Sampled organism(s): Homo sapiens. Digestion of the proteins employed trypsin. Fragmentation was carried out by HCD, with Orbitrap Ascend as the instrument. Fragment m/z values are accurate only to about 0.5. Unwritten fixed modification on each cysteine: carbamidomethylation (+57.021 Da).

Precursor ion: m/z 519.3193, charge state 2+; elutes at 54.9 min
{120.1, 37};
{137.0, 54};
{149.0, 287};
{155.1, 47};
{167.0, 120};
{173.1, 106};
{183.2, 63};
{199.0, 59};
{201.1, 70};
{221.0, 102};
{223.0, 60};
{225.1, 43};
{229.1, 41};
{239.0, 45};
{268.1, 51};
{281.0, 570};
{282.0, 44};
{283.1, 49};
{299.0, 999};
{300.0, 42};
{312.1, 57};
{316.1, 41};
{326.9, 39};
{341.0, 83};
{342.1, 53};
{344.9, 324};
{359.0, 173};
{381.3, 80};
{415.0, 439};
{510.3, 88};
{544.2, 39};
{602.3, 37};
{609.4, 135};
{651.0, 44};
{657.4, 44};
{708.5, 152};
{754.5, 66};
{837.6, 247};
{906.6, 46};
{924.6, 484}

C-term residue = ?
Lysine, i.e. K.

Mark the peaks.
- 155.1: y1
- 268.1: y2
- 381.3: y3
- 609.4: y5
- 708.5: y6
- 837.6: y7
- 924.6: y8
- 201.1: b2
- 657.4: b6
- 137.0: y1-H2O
- 906.6: y8-H2O
- 183.2: b2-H2O
- 312.1: b3-H2O
- 173.1: a2

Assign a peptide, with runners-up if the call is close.
ISEVVELLK[Label:13C(6)15N(2)], probability 99%

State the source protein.
DNA mismatch repair protein Msh6 (MSH6, P52701), residues 805 to 813.

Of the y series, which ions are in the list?
y1, y2, y3, y5, y6, y7 and y8.